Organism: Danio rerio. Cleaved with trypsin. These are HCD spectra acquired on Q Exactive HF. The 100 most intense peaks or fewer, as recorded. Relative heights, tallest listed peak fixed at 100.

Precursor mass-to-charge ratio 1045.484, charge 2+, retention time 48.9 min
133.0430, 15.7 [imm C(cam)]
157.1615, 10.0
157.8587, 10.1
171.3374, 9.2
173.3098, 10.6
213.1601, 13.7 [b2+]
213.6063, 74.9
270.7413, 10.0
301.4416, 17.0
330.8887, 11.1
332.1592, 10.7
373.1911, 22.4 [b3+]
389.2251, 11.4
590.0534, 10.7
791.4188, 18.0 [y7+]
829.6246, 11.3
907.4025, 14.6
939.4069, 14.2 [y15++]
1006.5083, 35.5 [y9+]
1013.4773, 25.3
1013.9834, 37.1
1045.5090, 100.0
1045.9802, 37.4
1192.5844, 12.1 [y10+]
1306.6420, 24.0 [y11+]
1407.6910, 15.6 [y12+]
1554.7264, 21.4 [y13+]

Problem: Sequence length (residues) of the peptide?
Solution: 17 residues.

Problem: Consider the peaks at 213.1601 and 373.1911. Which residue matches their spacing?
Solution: A residue mass of 160.0306, that of cysteine (C) with carbamidomethylation, matches the observed gap of 160.0310.

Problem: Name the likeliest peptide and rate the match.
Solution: LVC[+57.0215]YM[+15.9949]TNWSQYRPGNGK
Match probability: 99%
Next best: none